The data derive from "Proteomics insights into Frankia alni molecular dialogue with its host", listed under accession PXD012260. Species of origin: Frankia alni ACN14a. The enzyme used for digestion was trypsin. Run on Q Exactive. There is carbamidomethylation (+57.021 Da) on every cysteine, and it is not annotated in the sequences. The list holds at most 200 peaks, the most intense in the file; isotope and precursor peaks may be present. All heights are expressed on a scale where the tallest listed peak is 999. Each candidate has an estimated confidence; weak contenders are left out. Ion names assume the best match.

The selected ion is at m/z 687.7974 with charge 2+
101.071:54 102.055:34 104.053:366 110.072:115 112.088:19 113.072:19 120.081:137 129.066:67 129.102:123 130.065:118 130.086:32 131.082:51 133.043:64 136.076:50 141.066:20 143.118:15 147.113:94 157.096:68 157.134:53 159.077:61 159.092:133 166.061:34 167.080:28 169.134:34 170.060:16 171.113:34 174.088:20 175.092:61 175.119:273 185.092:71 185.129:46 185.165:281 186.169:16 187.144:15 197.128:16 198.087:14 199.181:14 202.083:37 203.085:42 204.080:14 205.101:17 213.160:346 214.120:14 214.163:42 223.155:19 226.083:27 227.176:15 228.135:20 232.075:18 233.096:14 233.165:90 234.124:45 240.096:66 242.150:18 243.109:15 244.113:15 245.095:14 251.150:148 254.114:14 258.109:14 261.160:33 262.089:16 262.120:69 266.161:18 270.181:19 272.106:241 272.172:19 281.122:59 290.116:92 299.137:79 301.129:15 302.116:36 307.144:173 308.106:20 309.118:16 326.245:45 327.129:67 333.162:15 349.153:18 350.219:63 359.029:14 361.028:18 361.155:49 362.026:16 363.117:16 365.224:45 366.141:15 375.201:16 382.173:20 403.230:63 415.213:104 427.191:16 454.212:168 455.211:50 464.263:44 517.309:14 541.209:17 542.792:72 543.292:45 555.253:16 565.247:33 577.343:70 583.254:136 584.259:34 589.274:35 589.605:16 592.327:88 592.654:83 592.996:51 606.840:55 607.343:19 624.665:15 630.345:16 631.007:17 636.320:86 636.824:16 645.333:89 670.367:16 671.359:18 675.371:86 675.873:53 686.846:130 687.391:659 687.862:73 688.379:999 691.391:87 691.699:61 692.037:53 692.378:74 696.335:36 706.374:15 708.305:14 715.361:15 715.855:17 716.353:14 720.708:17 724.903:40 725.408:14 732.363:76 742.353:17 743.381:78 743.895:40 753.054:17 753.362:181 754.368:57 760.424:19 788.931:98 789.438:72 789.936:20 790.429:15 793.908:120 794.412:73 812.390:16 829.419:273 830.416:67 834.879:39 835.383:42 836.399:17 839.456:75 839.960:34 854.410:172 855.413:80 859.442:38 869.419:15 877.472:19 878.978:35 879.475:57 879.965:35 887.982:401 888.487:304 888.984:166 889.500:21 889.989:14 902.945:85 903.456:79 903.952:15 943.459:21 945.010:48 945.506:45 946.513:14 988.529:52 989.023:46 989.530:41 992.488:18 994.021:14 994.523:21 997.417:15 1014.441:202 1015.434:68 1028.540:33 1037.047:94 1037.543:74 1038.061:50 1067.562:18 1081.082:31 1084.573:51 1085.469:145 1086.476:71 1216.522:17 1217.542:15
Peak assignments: 147.113 (y1); 307.144 (y2); 454.212 (y3); 583.254 (y4); 696.335 (y5); 753.362 (y6); 854.410 (y7); 1014.441 (y8); 1085.469 (y9); 1216.522 (y10); 159.077 (b2); 290.116 (b3); 361.155 (b4); 129.102 (y1-H2O); 130.086 (y1-NH3); 565.247 (y4-H2O); 836.399 (y7-H2O); 997.417 (y8-NH3); 141.066 (b2-H2O); 272.106 (b3-H2O); 131.082 (a2); 262.120 (a3); 333.162 (a4); 363.117 (int(MAC)); 102.055 (imm E); 104.053 (imm M); 120.081 (imm F); 133.043 (imm C(cam)); 455.211 (y3 M+1); 584.259 (y4 M+1); 754.368 (y6 M+1); 855.413 (y7 M+1); 1086.476 (y9 M+1)
Suggested sequence: GTMACTGIEFCK - 99%
Calculated mass: 1373.5778 Da
Error: +1.8 ppm
Share of listed intensity explained: 23%
Protein: assimilatory sulfite reductase (ferredoxin) (FRAAL1017, Q0RRY3)
Protein positions: 423-434
Precursor neutral mass: 1373.580 Da